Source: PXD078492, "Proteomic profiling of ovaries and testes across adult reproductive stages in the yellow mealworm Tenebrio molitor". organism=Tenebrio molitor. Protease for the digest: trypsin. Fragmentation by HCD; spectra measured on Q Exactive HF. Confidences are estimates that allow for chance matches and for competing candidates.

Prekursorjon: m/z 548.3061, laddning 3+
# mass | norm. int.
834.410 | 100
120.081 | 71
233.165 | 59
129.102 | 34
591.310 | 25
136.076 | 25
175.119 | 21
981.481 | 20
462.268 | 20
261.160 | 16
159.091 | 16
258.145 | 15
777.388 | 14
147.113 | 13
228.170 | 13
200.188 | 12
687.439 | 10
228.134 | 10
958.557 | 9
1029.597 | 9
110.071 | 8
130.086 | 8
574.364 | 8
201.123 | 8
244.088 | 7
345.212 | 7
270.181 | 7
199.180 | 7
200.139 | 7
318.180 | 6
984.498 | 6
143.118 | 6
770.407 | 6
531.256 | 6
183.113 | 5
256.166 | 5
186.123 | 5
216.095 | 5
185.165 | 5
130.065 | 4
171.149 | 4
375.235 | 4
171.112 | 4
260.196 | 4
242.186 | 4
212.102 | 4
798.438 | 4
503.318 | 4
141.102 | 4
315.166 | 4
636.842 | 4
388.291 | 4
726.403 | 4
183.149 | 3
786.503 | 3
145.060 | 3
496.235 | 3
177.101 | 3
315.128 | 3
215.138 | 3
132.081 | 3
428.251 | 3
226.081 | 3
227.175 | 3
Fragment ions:
y1-H2O+	129.102
b3+	258.145
y1+	147.113
y6+	687.439
y9+	958.557
y10+	1029.597
y1-NH3+	130.086
y2+	260.196
y2-H2O+	242.186
y4+	503.318
y12++	636.842
y3+	388.291
y7+	786.503
b2+	145.060
Top hit: SGLINEAGDVLADKIK 90%
Modifications: none
Elemental formula: C71H123N19O25
Monoisotopic mass: 1641.8938 Da
Precursor error: +1.7 ppm
Bond coverage: 11 of 15
Organism: Tenebrio molitor
Neutral mass: 1641.896 Da
Order not fixed by the main ion series: S1-G2, N5-E6, G8-D9, L11-A12
Looks chimeric with: LFGWESSLR, charge 2, m/z 547.78; its peaks: y1+ 175.119, b2+ 261.160, b3+ 318.180, y3+ 375.235, y4+ 462.268, y5+ 591.310, y6+ 777.388, y7+ 834.410, y8+ 981.481